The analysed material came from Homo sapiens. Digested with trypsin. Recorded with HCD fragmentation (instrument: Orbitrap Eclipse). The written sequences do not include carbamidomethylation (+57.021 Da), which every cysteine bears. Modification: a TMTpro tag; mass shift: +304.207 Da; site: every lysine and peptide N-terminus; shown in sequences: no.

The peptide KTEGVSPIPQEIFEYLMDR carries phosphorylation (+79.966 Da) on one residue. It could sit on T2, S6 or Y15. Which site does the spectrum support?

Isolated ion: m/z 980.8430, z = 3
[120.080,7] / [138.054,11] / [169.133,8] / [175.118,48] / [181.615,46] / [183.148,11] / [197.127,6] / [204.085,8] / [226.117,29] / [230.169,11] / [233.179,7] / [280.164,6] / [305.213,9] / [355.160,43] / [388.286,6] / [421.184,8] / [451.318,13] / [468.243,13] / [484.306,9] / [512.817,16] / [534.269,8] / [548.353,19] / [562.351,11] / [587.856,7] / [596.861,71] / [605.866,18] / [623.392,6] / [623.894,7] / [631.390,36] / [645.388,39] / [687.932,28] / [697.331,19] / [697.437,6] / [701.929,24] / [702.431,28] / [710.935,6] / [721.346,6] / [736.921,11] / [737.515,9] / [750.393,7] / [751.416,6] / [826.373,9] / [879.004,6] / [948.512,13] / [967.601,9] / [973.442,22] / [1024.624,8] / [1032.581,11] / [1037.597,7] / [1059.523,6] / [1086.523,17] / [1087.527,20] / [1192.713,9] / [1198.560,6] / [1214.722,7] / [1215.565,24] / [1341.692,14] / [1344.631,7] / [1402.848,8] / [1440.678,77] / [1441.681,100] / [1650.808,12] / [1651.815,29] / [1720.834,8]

It is on S6, making the peptide KTEGVS(ph)PIPQEIFEYLMDR. Fits S6, not T2: b3(2+) at 484.306, b4(2+) at 512.817 and b5(2+) at 562.351. The assignment to S6 agrees with y7 at 973.442, y9 at 1215.565 and y11 at 1440.678, while the assignment to Y15 does not.

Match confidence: firm
Fragment assignments: 1441.681 = y11 iso1, 1440.678 = y11, 596.861 = b6-98(2+), 175.118 = y1, 355.160 = internal PQE, 645.388 = b7-98(2+), 226.117 = internal PQ, 702.431 = b8-98(2+) iso1, 701.929 = b8-98(2+), 1215.565 = y9, 973.442 = y7, 1087.527 = y8 iso1, 697.331 = y5, 1086.523 = y8, 512.817 = b4(2+), 468.243 = internal IPQE, 1650.808 = y13, 562.351 = b5(2+), 484.306 = b3(2+), 1192.713 = b6-98, 737.515 = b1, 967.601 = b3, 305.213 = intact tag, 826.373 = y6, 534.269 = y4, 1024.624 = b4, 1402.848 = b8-98, 421.184 = y3, 120.080 = imm F, 879.004 = b11-98(2+)